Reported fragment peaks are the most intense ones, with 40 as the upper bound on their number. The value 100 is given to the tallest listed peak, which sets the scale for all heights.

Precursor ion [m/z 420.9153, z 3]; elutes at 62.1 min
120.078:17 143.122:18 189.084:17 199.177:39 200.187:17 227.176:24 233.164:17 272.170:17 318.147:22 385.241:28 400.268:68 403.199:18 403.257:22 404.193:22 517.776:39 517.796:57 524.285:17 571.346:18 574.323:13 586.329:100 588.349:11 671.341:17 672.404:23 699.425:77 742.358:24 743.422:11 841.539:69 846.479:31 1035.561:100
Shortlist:
- LISTFIADPKR (prob. 99%)
Mass error: +0.2 ppm
Cleavages seen: 6 of 10
Protein's organism: Fasciola hepatica
Observed mass: 1259.724 Da
Residues whose order the peaks leave open: S3-T4, A7-D8, P9-R11
Matched peaks: imm. F = 120.08 | internal-ST = 189.08 | a2 = 199.18 | b2 = 227.18 | y3 = 400.27 | y9^2 = 517.78 | y10^2 = 574.32 | y5 = 586.33 | y6 = 699.43 | y7 = 846.48

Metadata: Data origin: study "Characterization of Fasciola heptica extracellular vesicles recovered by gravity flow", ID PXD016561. The sample comes from Fasciola hepatica. The study characterises the protein cargo of extracellular vesicles released in vitro by adult Fasciola hepatica and isolated by a gravity flow dialysis method, comparing it with vesicles from differential centrifugation, and tests their immunomodulatory effects on murine dendritic cells. The deposited data are a shotgun proteomics identification of the gravity-flow vesicles. Sample conditions: material: extracellular vesicles from excretory-secretory products; time: adult stage, 5 h culture; extract: gravity flow dialysis isolation. For digestion, trypsin was used.